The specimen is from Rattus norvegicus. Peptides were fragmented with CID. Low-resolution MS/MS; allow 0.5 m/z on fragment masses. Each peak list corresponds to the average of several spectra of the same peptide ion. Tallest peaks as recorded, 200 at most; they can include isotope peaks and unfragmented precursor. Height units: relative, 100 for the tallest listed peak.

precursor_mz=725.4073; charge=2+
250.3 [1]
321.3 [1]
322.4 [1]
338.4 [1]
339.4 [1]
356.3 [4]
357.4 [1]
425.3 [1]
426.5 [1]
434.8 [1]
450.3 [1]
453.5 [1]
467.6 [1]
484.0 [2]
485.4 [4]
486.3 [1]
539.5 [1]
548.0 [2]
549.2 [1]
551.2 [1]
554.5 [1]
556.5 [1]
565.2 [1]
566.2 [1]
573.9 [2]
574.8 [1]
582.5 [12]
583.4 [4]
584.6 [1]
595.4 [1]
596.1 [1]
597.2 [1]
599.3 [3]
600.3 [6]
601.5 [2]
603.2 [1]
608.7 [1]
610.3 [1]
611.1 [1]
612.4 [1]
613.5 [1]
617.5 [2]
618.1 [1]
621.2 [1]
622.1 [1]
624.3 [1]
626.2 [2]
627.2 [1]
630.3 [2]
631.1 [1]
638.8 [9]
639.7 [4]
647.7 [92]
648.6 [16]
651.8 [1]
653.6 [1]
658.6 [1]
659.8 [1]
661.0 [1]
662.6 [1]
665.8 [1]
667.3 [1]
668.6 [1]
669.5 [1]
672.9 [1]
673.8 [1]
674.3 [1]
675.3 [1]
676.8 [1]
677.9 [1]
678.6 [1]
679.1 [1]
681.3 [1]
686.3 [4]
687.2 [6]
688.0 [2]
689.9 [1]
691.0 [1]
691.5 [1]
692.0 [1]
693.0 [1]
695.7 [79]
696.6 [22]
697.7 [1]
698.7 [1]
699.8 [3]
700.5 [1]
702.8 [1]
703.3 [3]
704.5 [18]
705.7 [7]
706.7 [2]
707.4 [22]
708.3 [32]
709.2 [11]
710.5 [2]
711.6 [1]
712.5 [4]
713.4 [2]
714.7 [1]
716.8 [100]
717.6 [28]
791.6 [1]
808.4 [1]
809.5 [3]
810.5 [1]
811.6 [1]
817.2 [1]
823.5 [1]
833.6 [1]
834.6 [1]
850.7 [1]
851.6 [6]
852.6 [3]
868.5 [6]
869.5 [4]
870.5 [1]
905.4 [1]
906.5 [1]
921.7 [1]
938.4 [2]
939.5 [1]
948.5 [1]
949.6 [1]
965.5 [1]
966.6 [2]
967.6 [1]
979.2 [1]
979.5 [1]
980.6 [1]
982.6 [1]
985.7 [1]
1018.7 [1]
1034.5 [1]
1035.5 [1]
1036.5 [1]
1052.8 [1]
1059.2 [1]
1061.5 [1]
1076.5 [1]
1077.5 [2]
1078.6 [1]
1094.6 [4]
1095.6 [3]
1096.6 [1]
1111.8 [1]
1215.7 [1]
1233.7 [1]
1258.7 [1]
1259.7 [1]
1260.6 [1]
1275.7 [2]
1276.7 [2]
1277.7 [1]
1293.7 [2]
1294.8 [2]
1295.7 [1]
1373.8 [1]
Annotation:
485.4 y3
599.3 y4
868.5 y6
1094.6 y8
626.2 y9 2+
356.3 b3
582.5 b5
851.6 b7
638.8 b10 2+
716.8 p-H2O 2+
357.4 b3 13C
486.3 y3 13C
583.4 b5 13C
852.6 b7 13C
869.5 y6 13C
1095.6 y8 13C
Leading candidate: AKRPELRNYFR
ID confidence: 99%
Explained intensity: 26% | Bond coverage: 6 of 10 | Taxon: Rattus norvegicus | Order not shown by the fragments: A1-K2, P4-E5, L6-R7, Y9-F10